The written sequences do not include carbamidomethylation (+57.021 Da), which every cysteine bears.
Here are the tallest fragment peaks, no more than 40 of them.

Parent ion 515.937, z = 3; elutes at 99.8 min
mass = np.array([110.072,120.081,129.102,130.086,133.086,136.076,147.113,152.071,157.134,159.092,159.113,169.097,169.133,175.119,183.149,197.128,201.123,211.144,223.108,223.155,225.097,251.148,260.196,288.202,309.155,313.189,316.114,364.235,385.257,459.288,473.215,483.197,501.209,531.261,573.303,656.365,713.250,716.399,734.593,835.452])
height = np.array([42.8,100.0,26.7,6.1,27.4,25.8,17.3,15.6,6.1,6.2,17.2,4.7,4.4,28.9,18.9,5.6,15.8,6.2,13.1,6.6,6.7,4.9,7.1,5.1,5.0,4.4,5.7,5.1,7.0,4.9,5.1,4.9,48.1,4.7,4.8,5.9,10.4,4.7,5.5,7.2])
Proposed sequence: HSEFPLFGEELIK, probability 90%
Modified residues: none
Formula: C73H108N16O21
Matched intensity: 55%
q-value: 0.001
Precursor neutral mass: 1544.789 Da
Fragment assignments:
- 147.113: y1
- 260.196: y2
- 835.452: y7
- 225.097: b2
- 501.209: b4
- 129.102: y1-H2O
- 130.086: y1-NH3
- 483.197: b4-H2O
- 473.215: a4
- 183.149: internal PL-CO
- 211.144: internal PL
- 316.114: internal GEE
- 110.072: immonium H
- 120.081: immonium F

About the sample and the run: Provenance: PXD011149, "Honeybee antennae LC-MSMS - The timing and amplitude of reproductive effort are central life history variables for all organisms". In terms of species, the sample is from Apis mellifera. Protein cleavage by trypsin. Instrument | Q Exactive.